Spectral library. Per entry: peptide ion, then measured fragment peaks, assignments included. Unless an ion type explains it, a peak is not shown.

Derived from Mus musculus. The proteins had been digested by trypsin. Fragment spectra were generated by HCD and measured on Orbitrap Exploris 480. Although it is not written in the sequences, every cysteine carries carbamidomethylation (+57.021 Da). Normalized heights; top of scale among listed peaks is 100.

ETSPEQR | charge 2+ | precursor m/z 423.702
101.071 4 imm Q
102.055 16 a1+
112.087 4 imm R-NH3
157.097 15 internal-SP-CO
167.081 8 internal-SP-H2O
185.092 25 internal-SP
199.107 5 internal-PE-CO
203.103 15 a2+
213.087 19 b2-H2O+
227.102 11 internal-PE
231.098 5 b2+
256.135 6 y4-H2O++
256.628 6 y4-NH3++
265.140 98 y4++
286.151 7 y2-NH3+
299.652 5 y5-H2O++
303.178 50 y2+
308.655 9 y5++
355.163 3 internal-PEQ
414.211 8 y3-H2O+
432.220 37 y3+
512.249 10 y4-NH3+
529.272 100 y4+
599.281 5 y5-NH3+
616.304 55 y5+
717.355 8 y6+
Probability: 0.99

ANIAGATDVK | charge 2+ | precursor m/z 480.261
129.067 4 internal-AG
129.102 22 y1-H2O+
130.087 4 y1-NH3+
147.113 12 y1+
157.134 4 internal-IA-CO
158.094 9 a2+
169.061 27 b2-NH3+
185.129 3 internal-IA
186.087 100 b2+
200.103 3 internal-AGA
200.139 9 internal-NI-CO
212.104 2 internal-GAT-H2O
217.081 4 internal-TD
228.134 3 internal-NI
228.170 3 y2-H2O+
230.114 2 internal-GAT
242.149 3 internal-IAG
246.181 28 y2+
271.177 4 a3+
282.144 5 b3-NH3+
288.119 4 internal-ATD
299.171 18 b3+
345.141 12 internal-GATD
361.210 8 y3+
462.259 11 y4+
533.293 5 y5+
590.314 52 y6+
643.338 3 y7-H2O+
661.352 61 y7+
774.432 14 y8+
Probability: 0.99

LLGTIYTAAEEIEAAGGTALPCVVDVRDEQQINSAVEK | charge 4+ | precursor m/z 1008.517
102.055 21 imm E
147.113 6 y1+
199.181 20 a2+
201.087 8 internal-AE
227.175 14 b2+
243.134 12 internal-EI
258.090 7 internal-PC
258.144 6 y2-H2O+
259.093 7 internal-EE
276.156 10 y2+
287.134 7 internal-AGGT
357.160 7 internal-PCV
367.234 12 b4-H2O+
375.225 10 y3+
385.246 11 b4+
446.262 7 y4+
470.334 5 a5+
480.319 10 b5-H2O+
498.331 10 b5+
533.293 12 y5+
571.254 12 internal-PCVVD
647.341 11 y6+
661.396 7 b6+
696.015 8 y18+++
696.345 12 y18+++ M+1
758.392 12 y13++
815.482 7 b8-H2O+
833.482 8 b8+
886.512 5 b9-H2O+
904.516 7 b9+
914.974 5 y16++
1015.545 6 b10-H2O+
1033.554 11 b10+
1035.000 7 y18-NH3++
1043.519 100 y18++
1100.064 25 y19++
1135.583 18 y20++
1144.589 14 b11-H2O+
1162.599 36 b11+
1186.104 10 y21++
1214.610 19 y22++
1234.117 14 y23-H2O++
1243.123 43 y23++
1269.643 9 y24-H2O++
1275.684 6 b12+
1278.644 15 y24++
1305.168 7 y25-H2O++
1305.636 6 y25-NH3++
1314.176 7 y25++
1370.177 8 y26-NH3++
1515.768 8 y13+
Probability: 0.99

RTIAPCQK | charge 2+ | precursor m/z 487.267
101.071 18 imm Q
101.107 2 imm K
129.102 31 y1-H2O+
130.086 16 y1-NH3+
133.043 3 imm C(cam)
147.113 21 y1+
221.642 2 b4++
230.095 6 internal-PC-CO
257.161 12 y2-H2O+
258.092 7 internal-PC
258.144 20 y2-NH3+
270.168 8 b5++
275.170 7 y2+
289.097 2 internal-CQ
343.247 6 a3+
371.240 11 b3+
386.148 5 internal-PCQ
414.282 20 a4+
418.176 3 y3-NH3+
425.252 6 b4-NH3+
435.201 7 y3+
442.277 100 b4+
478.257 2 precursor-H2O++
478.753 31 precursor-NH3++
515.230 8 y4-NH3+
532.254 21 y4+
539.329 6 b5+
603.296 5 y5+
671.367 29 a6+
682.331 3 b6-NH3+
699.360 39 b6+
799.425 18 a7+
827.418 16 b7+
Probability: 0.99

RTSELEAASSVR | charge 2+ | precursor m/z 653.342
112.087 6 imm R-NH3
157.109 6 y1-H2O+
158.093 6 y1-NH3+
175.119 33 y1+
241.131 3 b2-NH3+
257.161 7 y2-NH3+
274.186 3 y2+
344.194 5 y3-NH3+
394.200 7 b7++
429.719 5 b8++
431.223 5 y4-NH3+
474.230 6 b4+
519.286 3 y5+
587.319 3 b5+
590.325 16 y6+
644.336 39 precursor-H2O++
644.829 100 precursor-NH3++
699.336 3 b6-NH3+
716.355 13 b6+
719.369 6 y7+
787.393 8 b7+
830.443 4 a8+
832.463 10 y8+
841.399 3 b8-NH3+
858.436 8 b8+
917.475 4 a9+
945.472 5 b9+
961.501 3 y9+
1004.506 3 a10+
1014.482 8 b10-H2O+
1032.497 13 b10+
1048.537 11 y10+
1131.560 12 b11+
1149.576 17 y11+
Probability: 0.99

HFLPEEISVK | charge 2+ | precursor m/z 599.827
102.055 4 imm E
110.071 100 imm H
120.081 8 imm F
129.102 14 y1-H2O+
130.086 15 y1-NH3+
147.113 27 y1+
199.108 3 internal-PE-CO
227.102 9 internal-PE
246.181 11 y2+
257.140 54 a2+
285.135 70 b2+
333.214 14 y3+
356.145 30 internal-PEE
377.183 2 b6++
380.208 57 b3-H2O+
398.220 22 b3+
446.296 10 y4+
469.229 25 internal-LPEE
556.262 7 internal-PEEIS
575.341 8 y5+
624.313 9 b5+
704.383 4 y6+
753.354 24 b6+
801.434 45 y7+
866.445 5 b7+
896.506 2 y8-H2O+
914.517 31 y8+
935.454 9 b8-H2O+
953.477 6 b8+
1061.587 13 y9+
Probability: 0.99